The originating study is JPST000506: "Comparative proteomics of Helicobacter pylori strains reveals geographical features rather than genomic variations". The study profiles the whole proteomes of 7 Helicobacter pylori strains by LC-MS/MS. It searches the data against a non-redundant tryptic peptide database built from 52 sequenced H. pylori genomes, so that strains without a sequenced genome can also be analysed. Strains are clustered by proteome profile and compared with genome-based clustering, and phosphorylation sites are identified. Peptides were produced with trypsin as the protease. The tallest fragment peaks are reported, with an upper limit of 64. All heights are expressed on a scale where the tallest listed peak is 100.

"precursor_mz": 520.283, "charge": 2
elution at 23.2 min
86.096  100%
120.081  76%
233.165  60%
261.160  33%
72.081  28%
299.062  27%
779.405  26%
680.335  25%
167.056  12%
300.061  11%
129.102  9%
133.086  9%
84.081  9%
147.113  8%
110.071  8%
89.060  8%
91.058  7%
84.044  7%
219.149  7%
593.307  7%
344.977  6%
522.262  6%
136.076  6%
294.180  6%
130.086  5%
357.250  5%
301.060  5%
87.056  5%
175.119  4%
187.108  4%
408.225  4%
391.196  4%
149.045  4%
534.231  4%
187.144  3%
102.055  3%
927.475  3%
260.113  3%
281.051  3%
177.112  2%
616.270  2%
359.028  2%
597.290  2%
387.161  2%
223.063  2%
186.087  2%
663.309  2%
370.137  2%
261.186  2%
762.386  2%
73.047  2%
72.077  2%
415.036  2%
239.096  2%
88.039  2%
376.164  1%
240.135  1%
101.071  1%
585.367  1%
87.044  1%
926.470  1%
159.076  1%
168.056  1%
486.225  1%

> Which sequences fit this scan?
LFVSANNFK (prob. 99%)

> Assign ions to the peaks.
86.096 → Imm-L/I
120.081 → Imm-F
233.165 → a2
261.160 → b2
72.081 → Imm-V
779.405 → y7
680.335 → y6
129.102 → y1-H2O
84.081 → Imm-K-NH3
147.113 → y1
593.307 → y5
522.262 → y4
294.180 → y2
130.086 → y1-NH3
87.056 → Imm-N
187.108 → internal VS
408.225 → y3
391.196 → y3-NH3
387.161 → internal SANN
186.087 → internal AN
663.309 → y6-NH3
762.386 → y7-NH3
376.164 → internal NNF
926.470 → y8
159.076 → internal SA

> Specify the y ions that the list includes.
y1, y2, y3, y4, y5, y6, y7 and y8.

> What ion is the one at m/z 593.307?
That peak, m/z 593.307, is y5: the last 5 residues (ANNFK), charge 1+.

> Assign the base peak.
The ion observed at m/z 86.096 is Imm-L/I. It represents the immonium ion of leucine or isoleucine.

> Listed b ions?
b2.